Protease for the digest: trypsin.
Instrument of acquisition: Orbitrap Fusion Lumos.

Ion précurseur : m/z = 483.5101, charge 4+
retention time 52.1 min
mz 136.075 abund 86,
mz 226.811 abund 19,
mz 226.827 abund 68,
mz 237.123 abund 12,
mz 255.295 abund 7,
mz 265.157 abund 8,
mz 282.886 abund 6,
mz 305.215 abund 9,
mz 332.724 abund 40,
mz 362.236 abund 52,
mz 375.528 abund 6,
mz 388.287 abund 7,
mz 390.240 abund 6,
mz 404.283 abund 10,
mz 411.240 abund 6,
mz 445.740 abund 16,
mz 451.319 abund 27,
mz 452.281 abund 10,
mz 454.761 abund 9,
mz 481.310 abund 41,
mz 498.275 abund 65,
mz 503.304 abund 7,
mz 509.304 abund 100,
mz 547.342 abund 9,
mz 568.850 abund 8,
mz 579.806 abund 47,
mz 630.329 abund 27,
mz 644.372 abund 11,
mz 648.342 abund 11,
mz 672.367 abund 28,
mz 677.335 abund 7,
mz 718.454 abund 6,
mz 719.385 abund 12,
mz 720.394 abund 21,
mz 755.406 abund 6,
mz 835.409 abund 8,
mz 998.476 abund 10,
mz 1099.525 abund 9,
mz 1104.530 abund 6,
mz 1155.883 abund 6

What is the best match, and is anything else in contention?
[TMTpro]-GFYTYSEDGK[TMTpro]R [0.99]

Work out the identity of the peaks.
136.075 Y immonium, 305.215 cleaved tag, 332.724 y(3)++, 362.236 b(1), 390.240 y(4)++, 454.761 y(5)++, 481.310 a(2), 498.275 y(6)++, 509.304 b(2), 579.806 y(7)++, 630.329 y(8)++, 644.372 a(3), 672.367 b(3), 755.406 b(4)-H2O

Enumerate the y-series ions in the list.
y3, y4, y5, y6, y7 and y8.

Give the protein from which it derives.
enoyl-CoA hydratase (Bd1836, Q6MM12), residues 591 to 601.

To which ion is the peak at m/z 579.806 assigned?
The peak at m/z 579.806 is y(7)++: the last 7 residues (YSEDGKR), charge 2+.

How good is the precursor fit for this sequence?
Error +1.6 ppm vs. calculated m/z 483.5093.